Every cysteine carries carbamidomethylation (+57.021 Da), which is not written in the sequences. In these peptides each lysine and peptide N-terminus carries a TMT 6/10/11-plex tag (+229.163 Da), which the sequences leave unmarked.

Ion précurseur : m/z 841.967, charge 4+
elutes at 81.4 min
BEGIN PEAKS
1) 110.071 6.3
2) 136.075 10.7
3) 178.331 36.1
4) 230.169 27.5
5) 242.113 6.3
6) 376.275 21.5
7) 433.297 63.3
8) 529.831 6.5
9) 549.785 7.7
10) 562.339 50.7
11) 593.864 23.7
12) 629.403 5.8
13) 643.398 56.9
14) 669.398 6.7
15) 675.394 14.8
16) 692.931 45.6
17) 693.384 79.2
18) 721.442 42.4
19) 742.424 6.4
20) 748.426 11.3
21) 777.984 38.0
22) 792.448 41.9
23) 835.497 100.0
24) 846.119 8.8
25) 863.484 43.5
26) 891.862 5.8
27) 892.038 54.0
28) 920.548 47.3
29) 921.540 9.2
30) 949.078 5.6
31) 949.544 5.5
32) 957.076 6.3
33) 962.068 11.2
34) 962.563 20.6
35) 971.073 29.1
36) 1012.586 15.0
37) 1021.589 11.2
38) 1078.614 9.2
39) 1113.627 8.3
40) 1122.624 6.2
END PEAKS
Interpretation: ASEAIKGAVVGIDLGTTNSCVAVMEGK - 0.99
Explained intensity: 84%
Bonds covered: 18 of 26
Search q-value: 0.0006
Source protein: Stress-70 protein, mitochondrial (HSPA9, P38646)
Protein positions: 47-73
Peptide ends: one end was not made by the enzyme
Stretches of unproven order: A1-K6, G7-A8, S19-V21
Fragment annotation:
| m/z | ion |
|---|---|
| 230.169 | tag ion |
| 376.275 | y1 |
| 433.297 | y2 |
| 529.831 | b6²⁺ |
| 562.339 | y3 |
| 593.864 | b8²⁺ |
| 643.398 | b9²⁺ |
| 692.931 | b10²⁺ |
| 693.384 | y4 |
| 721.442 | b11²⁺ |
| 777.984 | b12²⁺ |
| 792.448 | y5 |
| 835.497 | b13²⁺ |
| 863.484 | y6 |
| 892.038 | b14²⁺ |
| 920.548 | b15²⁺ |
| 962.068 | b16-H2O²⁺ |
| 962.563 | b16-H2O²⁺ 13C |
| 971.073 | b16²⁺ |
| 1012.586 | b17-H2O²⁺ |
| 1021.589 | b17²⁺ |
| 1078.614 | b18²⁺ |
| 1113.627 | b19-NH3²⁺ |

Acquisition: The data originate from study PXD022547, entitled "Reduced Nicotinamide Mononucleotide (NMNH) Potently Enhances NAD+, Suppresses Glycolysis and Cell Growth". Biological source: Homo sapiens. Conditions of this sample: material: cultured cells. Protease: trypsin. Instrument = Orbitrap Fusion Lumos; fragmentation = HCD.